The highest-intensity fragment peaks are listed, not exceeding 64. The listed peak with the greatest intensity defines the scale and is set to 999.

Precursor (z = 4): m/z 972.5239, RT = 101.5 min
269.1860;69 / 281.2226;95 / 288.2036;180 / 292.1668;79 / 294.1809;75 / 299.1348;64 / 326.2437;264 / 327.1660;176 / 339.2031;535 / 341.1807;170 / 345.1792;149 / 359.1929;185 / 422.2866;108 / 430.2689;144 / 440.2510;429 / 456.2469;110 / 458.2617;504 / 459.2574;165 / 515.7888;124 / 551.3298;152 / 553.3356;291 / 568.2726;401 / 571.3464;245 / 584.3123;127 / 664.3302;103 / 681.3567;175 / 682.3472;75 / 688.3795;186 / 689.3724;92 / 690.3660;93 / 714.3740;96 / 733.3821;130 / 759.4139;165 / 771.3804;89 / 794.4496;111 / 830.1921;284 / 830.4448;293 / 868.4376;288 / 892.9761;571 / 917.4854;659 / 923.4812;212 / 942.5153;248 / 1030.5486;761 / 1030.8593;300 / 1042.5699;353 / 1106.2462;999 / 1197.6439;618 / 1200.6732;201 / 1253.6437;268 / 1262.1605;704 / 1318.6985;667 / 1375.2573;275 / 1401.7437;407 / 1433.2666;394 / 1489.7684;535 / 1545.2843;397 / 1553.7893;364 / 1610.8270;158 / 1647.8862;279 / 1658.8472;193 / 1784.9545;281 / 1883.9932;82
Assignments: 551.33 [y4], 688.38 [y5 +H], 759.41 [y6 +A], 917.49 [y8 +GT], 1030.55 [y9 +L], 515.79 [y9²⁺], 1200.67 [y11 +GI], 1401.74 [y13 +NS], 1647.89 [y15 +FV], 1784.95 [y16 +H], 892.98 [y16²⁺], 1883.99 [y17 +V], 942.52 [y17²⁺], 1042.57 [y19²⁺ +SL], 1197.64 [y21²⁺ +YF], 1262.16 [y22²⁺ +E], 1318.70 [y23²⁺ +L], 1375.26 [y24²⁺ +L], 1489.77 [y26²⁺ +ND], 1553.79 [y27²⁺ +Q], 1658.85 [y29²⁺ +PI], 1106.25 [y29³⁺], 326.24 [b3 +VLI], 571.35 [b6 +SGT], 1253.64 [y22-NH3²⁺], 1545.28 [y27-NH3²⁺], 553.34 [b6-H2O], 339.20 [int PIQ], 359.19 [int ISGT], 440.25 [int TPIQ], 456.25 [int NDLL], 568.27 [int PIQND], 681.36 [int PIQNDL]
ID: VLISGTPIQNDLLEYFSLVHFVNSGILGTAHEFKK
Chance of being right: 0.99
Formula: C181H280N44O51
Calculated mass: 3886.0669 Da
Precursor mass error: -0.1 ppm
Explained intensity: 72%
Backbone bonds with an ion: 19 of 34
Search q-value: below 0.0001
Source protein: DNA repair and recombination protein RAD54-like (Rad54l, P70270)
Protein positions: 321-355

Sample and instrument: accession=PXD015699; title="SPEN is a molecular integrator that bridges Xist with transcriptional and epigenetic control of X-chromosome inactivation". Derived from Mus musculus. The sample: material: nuclear extract; extract: GFP-trap immunoprecipitate. Protein cleavage by trypsin. The peptide ions were fragmented by HCD; the mass spectrometer was Q Exactive HF-X.